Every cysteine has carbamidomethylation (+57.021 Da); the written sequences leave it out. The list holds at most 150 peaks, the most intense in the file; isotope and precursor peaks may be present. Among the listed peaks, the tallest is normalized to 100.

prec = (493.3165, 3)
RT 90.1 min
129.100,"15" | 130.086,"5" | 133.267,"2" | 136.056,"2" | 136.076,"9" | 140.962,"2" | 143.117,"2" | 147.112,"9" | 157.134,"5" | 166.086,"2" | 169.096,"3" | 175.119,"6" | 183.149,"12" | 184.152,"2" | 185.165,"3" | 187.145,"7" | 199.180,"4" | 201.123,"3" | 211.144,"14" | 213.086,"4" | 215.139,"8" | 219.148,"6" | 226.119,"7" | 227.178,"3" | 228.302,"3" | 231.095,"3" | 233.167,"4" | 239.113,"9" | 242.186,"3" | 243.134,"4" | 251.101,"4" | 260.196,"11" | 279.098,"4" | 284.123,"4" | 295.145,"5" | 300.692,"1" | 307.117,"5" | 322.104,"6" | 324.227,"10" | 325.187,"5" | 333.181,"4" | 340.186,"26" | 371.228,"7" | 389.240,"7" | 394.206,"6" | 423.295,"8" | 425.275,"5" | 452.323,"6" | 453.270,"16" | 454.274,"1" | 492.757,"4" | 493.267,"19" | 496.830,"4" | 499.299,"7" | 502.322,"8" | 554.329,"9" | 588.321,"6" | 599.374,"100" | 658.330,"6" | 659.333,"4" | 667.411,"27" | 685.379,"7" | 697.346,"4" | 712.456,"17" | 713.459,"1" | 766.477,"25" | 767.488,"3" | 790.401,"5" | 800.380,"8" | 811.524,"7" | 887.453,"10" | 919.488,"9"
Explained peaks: y_1 +K at 147.11; y_2 +L at 260.20; y_3 +E at 389.24; y_4 +L at 502.32; y_5 +P at 599.37; y_6 +L at 712.46; y_7 +V at 811.52; b_5 at 554.33; b_6 +L at 667.41; b_7 +V at 766.48; y_1-NH3 at 130.09; y_2-H2O at 242.19; y_3-H2O at 371.23; PL-CO internal at 183.15; PL internal at 211.14; LE-CO internal at 215.14; LE internal at 243.13; PLL internal at 324.23; PLE internal at 340.19; PLLV internal at 423.30; KPLL internal at 452.32; LPLE internal at 453.27; PL-CO internal isotope at 184.15; LPLE internal isotope at 454.27; y_6 isotope at 713.46
Call: TNKPLLVLPLELK, probability 0.99
Chemical formula: C70H124N16O18; Calculated monoisotopic mass: 1476.9280 Da; Mass error: -0.2 ppm; Cleavages seen: 8 of 12

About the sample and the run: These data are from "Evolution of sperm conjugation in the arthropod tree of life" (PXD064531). Experimental condition: organism: Cuerna striata; material: spermatostyles (pooled from several males); extract: SDS-PAGE gel slice, in-gel tryptic digest; fraction: gel slice 2. Digestion: trypsin. Recorded on Orbitrap Fusion Lumos.